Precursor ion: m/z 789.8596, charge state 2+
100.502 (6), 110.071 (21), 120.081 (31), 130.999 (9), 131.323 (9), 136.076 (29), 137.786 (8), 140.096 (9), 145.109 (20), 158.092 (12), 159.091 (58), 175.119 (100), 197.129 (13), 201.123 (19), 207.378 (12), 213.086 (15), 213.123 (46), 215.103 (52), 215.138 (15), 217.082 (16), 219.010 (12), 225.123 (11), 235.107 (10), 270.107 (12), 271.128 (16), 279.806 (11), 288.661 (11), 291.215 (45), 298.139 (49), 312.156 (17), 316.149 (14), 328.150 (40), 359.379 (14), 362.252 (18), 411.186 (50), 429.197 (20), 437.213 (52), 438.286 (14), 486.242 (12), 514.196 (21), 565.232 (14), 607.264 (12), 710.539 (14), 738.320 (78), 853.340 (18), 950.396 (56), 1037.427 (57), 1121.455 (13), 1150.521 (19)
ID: [Acetyl]-AVDTLSPDWDFDR [confident]
PTMs: acetylation on the N-terminus | Chemical formula: C70H99N17O25 | Calculated mass: 1577.6998 Da | Intensity explained: 69% | Backbone bonds with an ion: 9 of 12 | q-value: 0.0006 | Protein match: WASH complex subunit 4 (Washc4, Q3UMB9) | Protein positions: 2-14
Ion assignments:
120.081: immonium F
158.092: y1-17
159.091: immonium W
175.119: y1
197.129: int TL-18
201.123: int LS
213.086: int PD
213.123: b2
215.103: int VD
215.138: int TL
217.082: int DT
298.139: int VDT-18
316.149: int VDT
328.150: b3
411.186: b4-18
429.197: b4
437.213: y3
514.196: int PDWD
738.320: y5
853.340: y6
950.396: y7
1037.427: y8
1150.521: y9

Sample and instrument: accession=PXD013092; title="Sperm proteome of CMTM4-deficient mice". Source species: Mus musculus. Sample conditions: material: sperm; itraq mix: Cmtm4 knockout and wild type. Digestion protease: trypsin. The spectra were recorded on Q Exactive.